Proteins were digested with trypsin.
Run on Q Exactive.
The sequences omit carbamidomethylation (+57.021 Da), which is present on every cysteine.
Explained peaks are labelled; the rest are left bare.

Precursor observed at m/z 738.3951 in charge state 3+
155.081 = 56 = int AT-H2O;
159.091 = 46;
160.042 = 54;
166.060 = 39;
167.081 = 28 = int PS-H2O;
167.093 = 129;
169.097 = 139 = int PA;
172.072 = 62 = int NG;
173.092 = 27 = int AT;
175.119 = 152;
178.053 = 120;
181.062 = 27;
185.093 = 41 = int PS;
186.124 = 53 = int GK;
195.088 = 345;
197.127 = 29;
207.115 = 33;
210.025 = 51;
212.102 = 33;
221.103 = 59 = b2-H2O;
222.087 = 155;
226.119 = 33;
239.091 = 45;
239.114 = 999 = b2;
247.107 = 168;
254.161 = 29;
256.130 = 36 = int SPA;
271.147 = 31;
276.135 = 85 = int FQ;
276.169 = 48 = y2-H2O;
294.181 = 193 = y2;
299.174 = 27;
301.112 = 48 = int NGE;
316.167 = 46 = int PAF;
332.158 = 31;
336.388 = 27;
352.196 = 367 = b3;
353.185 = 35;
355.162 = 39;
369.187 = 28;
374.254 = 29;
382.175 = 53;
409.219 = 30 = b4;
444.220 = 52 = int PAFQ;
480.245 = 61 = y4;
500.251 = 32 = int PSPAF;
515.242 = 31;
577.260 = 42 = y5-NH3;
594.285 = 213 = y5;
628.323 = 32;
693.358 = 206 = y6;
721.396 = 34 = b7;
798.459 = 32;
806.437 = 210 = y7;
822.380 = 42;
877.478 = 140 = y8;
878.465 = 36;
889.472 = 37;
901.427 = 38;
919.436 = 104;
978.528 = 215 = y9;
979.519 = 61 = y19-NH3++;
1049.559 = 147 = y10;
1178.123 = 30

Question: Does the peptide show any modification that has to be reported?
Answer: No modification to report.

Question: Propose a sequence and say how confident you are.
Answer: THIGKPSPAFQATALVNGEFK (confident)

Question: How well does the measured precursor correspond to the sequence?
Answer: The calculated m/z comes out at 738.3953, for an error of -0.3 ppm.

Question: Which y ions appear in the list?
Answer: y2, y4, y5, y6, y7, y8, y9 and y10.